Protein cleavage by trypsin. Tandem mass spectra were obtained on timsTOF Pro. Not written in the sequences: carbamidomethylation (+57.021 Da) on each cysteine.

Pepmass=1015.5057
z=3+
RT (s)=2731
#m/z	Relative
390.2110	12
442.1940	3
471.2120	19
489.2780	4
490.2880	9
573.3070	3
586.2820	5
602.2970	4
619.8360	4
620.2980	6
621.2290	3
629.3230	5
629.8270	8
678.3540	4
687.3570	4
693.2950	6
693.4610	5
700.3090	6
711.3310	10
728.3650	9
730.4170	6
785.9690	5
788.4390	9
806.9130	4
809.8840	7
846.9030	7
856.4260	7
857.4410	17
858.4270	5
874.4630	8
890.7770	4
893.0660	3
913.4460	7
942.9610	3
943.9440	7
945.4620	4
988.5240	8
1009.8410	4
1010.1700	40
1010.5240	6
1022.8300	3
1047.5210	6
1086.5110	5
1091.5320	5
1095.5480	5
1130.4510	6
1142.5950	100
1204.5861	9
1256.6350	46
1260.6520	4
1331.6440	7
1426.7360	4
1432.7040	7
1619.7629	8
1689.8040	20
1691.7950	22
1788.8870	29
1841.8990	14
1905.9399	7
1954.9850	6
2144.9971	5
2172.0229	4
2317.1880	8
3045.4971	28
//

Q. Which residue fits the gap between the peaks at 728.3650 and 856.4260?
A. With a residue mass of 128.0586, glutamine (Q) matches the gap of 128.0610.

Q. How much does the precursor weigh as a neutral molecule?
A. Computed: 3043.495 Da. Method: (m/z − 1.00728) × 3.

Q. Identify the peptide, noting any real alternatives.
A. NLDQSGIQSFIQTDAAVNPGNSGGALVNTR
Probability correct: 0.99

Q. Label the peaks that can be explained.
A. y3 at 390.21, b4 at 471.21, y4 at 489.28, y13-17^2 at 620.30, y14^2 at 678.35, b7-17 at 711.33, b7 at 728.37, y7 at 730.42, y17^2 at 806.91, b8 at 856.43, y18^2 at 857.44, y9 at 874.46, y10 at 988.52, p-17^3 at 1009.84, y12 at 1142.60, y13 at 1256.64, b12 at 1331.64, y15 at 1426.74, b13 at 1432.70, b16 at 1689.80, b17 at 1788.89, y19 at 1841.90, y20 at 1954.99, y23 at 2317.19